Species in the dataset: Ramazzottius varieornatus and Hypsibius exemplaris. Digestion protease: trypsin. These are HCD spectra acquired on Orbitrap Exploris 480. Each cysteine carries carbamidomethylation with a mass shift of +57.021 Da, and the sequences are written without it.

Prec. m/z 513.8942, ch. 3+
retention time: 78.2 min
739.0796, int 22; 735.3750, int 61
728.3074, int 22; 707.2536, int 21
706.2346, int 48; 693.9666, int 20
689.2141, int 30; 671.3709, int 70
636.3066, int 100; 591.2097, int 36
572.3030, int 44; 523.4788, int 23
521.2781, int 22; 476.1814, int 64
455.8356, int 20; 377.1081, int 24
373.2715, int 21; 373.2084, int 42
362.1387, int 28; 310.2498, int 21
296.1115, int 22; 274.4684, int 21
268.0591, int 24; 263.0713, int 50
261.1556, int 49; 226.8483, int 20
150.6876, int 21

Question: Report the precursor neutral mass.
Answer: (m/z − 1.00728) × 3 = 1538.661 Da.

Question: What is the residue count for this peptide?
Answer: Peptide length = 13 residues.

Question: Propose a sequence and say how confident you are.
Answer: M[+15.9949]DNVDDVVDM[+15.9949]LNK
Match confidence: confident

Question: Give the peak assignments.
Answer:
m/z 261.1556: y2
m/z 263.0713: b2
m/z 362.1387: VDM[+15.9949] internal
m/z 377.1081: b3
m/z 476.1814: b4
m/z 521.2781: y4
m/z 572.3030: y5-CH4SO
m/z 591.2097: b5
m/z 636.3066: y5
m/z 671.3709: y6-CH4SO
m/z 689.2141: b6-NH3
m/z 706.2346: b6
m/z 735.3750: y6

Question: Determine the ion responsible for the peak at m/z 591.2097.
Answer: Peak at m/z 591.2097, assigned b5: the first 5 residues (MDNVD), charge 1+.

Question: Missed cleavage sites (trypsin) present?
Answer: No.

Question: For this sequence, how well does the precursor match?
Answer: The computed m/z is 513.8937; the error is therefore +1.0 ppm.

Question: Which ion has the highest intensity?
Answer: That peak, m/z 636.3066, is y5: the last 5 residues (DMLNK), charge 1+.